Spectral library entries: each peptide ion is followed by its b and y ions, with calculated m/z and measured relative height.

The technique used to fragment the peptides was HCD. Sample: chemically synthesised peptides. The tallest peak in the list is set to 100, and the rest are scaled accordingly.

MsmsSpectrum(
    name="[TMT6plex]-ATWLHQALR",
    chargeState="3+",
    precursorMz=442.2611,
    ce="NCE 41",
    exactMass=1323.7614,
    mz_values=np.array([175.119, 288.203, 301.207, 312.682, 359.240, 402.255, 419.742, 483.772, 487.299, 588.334, 624.358, 701.418, 737.442, 923.521]),
    intensity_values=np.array([46, 8, 44, 11, 28, 100, 1, 2, 50, 58, 35, 20, 6, 2]),
    ann=["y1", "y2", "b1", "y5(2+)", "y3", "b2", "b5(2+)", "b6(2+)", "y4", "b3", "y5", "b4", "y6", "y7"]
)

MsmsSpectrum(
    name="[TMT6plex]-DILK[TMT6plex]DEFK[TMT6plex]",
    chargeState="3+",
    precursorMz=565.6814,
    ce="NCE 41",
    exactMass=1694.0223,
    mz_values=np.array([345.197, 376.276, 458.281, 464.815, 522.329, 523.344, 562.839, 571.365, 586.850, 619.381, 652.387, 660.384, 675.924, 767.414, 1043.650, 1124.672, 1172.693]),
    intensity_values=np.array([100, 39, 47, 9, 65, 41, 12, 34, 22, 18, 52, 7, 28, 33, 4, 3, 1]),
    ann=["b1", "y1", "b2", "b4(2+)", "b5(2+)", "y2", "y5(2+)", "b3", "b6(2+)", "y6(2+)", "y3", "b7(2+)", "y7(2+)", "y4", "b5", "y5", "b6"]
)

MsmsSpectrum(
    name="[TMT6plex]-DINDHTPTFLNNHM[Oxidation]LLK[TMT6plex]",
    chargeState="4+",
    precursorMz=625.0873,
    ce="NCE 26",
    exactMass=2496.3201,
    mz_values=np.array([345.197, 375.243, 376.276, 412.709, 443.773, 463.232, 489.360, 500.794, 524.964, 557.816, 558.646, 562.283, 572.324, 583.623, 602.444, 604.333, 632.635, 670.330, 687.351, 687.892, 692.359, 708.024, 738.416, 749.380, 786.942, 806.402, 824.410, 837.466, 925.458]),
    intensity_values=np.array([2, 2, 10, 39, 6, 100, 10, 1, 11, 2, 5, 1, 1, 6, 15, 6, 9, 4, 15, 4, 1, 2, 3, 1, 56, 4, 4, 6, 3]),
    ann=["b1", "y4(2+)", "y1", "b5(2+)", "y5(2+)", "b6(2+)", "y2", "y6(2+)", "y11(3+)", "y7(2+)", "y12(3+)", "b8(2+)", "b3", "b13(3+)", "y3", "y13(3+)", "b14(3+)", "b15(3+)", "b4", "y9(2+)", "b10(2+)", "b16(3+)", "y10(2+)", "b11(2+)", "y11(2+)", "b12(2+)", "b5", "y12(2+)", "b6"]
)